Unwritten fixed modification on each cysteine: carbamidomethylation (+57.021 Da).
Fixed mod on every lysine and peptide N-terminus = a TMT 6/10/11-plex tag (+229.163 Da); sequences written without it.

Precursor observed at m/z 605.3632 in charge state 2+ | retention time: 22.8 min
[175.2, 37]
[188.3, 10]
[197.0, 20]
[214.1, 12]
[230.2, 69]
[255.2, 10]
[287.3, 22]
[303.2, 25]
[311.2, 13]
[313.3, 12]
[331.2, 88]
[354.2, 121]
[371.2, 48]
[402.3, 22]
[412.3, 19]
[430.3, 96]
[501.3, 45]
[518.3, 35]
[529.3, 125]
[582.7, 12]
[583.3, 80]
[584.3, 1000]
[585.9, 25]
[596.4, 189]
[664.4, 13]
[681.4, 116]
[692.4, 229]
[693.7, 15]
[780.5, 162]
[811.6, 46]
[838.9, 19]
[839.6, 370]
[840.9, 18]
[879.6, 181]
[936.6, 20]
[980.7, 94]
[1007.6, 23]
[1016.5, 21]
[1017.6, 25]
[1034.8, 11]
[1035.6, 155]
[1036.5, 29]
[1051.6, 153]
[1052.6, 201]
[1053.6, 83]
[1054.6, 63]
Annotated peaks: 839.6 [b5+]; 692.4 [b4+]; 596.4 [p-H2O++]; 879.6 [y7+]; 780.5 [y6+]; 1035.6 [b7+]; 529.3 [b3+]; 354.2 [y3-NH3+]; 681.4 [y5+]; 430.3 [b2+]; 331.2 [b1+]; 371.2 [y3+]; 811.6 [a5+]; 175.2 [y1+]; 518.3 [y4+]; 1036.5 [b7+ iso1]; 1017.6 [b7-H2O+]; 303.2 [a1+]; 1007.6 [a7+]; 402.3 [a2+]; 936.6 [b6+]; 412.3 [b2-H2O+]
Likeliest peptide: TVVYFPVR
Estimated probability: 0.99
Competing matches: none in contention
Modified residues: only the fixed ones | Chemical formula: C56[13C]4H93N12[15N]O13 | Theoretical neutral mass: 1208.7120 Da | Precursor mass error: -0.2 ppm | Matched intensity: 52% | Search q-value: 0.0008 | Protein match: Glutathione S-transferase P (GSTP1, P09211) | Protein positions: 5-12 | Residues whose order the peaks leave open: none

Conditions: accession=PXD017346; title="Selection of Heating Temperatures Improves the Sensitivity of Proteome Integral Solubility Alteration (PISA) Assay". Sample organism: Homo sapiens. Sample details: material: cell line lysate. Digestion: trypsin. Which instrument and fragmentation? Orbitrap Fusion and CID. The fragment scans are low resolution (about ±0.5 m/z).